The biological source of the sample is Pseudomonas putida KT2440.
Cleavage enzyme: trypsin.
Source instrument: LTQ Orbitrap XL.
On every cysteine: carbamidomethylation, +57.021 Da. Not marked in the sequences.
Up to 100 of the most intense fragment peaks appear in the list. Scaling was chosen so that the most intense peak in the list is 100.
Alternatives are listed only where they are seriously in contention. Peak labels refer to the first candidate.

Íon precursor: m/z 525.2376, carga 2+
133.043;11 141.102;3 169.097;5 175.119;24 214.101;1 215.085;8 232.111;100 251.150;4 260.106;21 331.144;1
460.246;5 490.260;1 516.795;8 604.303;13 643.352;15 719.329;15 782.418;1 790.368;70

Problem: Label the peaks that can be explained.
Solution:
y1: 175.119
y4: 490.260
y5: 604.303
y6: 719.329
y7: 790.368
b2: 260.106
b3: 331.144
a1: 133.043
a2: 232.111

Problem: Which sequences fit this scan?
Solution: CVADNSLDR
Confidence: 0.99

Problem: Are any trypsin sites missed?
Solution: Zero.

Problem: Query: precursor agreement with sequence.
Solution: That is an error of -0.1 ppm, since the calculated m/z is 525.2377.

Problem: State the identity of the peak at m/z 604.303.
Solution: The annotation at m/z 604.303 is y5, which stands for the last 5 residues (NSLDR), charge 1+.